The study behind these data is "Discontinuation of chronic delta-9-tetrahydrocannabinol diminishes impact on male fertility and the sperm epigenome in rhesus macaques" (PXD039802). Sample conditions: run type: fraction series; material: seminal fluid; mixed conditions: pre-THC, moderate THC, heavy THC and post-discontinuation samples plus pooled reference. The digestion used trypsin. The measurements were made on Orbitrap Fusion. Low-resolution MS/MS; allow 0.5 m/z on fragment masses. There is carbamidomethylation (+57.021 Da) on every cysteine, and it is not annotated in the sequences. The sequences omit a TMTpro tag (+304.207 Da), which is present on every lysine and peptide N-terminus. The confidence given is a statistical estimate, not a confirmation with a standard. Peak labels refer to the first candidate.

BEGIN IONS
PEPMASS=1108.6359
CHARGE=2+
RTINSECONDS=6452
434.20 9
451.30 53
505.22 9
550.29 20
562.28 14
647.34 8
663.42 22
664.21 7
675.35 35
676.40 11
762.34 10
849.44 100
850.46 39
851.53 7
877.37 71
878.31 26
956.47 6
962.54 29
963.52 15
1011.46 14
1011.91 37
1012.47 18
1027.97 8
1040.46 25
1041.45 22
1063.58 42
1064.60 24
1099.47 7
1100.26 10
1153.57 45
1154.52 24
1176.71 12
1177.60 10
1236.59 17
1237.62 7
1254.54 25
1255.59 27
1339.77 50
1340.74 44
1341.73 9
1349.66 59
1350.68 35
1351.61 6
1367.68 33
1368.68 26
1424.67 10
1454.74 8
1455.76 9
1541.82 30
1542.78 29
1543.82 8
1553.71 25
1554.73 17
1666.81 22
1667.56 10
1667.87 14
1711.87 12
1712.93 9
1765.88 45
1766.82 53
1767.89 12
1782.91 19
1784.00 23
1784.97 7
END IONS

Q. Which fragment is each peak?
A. y1 +K (451.30) | y2 +V (550.29) | y3 +L (663.42) | y5 +GE (849.44) | y6 +I (962.54) | y7 +T (1063.58) | y8 +L (1176.71) | y9 +Y (1339.77) | y10 +D (1454.74) | y11 +S (1541.82) | y13 +GI (1711.87) | y14 +A (1782.91) | b1 +E (434.20) | b2 +A (505.22) | b3 +G (562.28) | b4 +I (675.35) | b5 +S (762.34) | b6 +D (877.37) | b7 +Y (1040.46) | b8 +L (1153.57) | b9 +T (1254.54) | b10 +I (1367.68) | b11 +G (1424.67) | b12 +E (1553.71) | b13 +L (1666.81) | b14 +V (1765.88) | b9-H2O (1236.59) | b10-H2O (1349.66) | a4 (647.34) | a7 (1012.47) | prec-H2O^2 (1099.47) | b4 13C (676.40) | y5 13C (850.46) | b6 13C (878.31) | y6 13C (963.52) | y7 13C (1064.60) | b8 13C (1154.52) | y8 13C (1177.60) | b9-H2O 13C (1237.62) | y9 13C (1340.74) | b10-H2O 13C (1350.68) | b10 13C (1368.68) | y11 13C (1542.78) | b12 13C (1554.73) | y13 13C (1712.93) | b14 13C (1766.82) | y14 13C (1784.00)

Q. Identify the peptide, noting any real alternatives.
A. EAGISDYLTIGELVK (99%)

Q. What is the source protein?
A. Alpha-L-fucosidase (FUCA2, A0A5F8AA32), residues 305 to 319 (other genes whose proteins hold it: 1).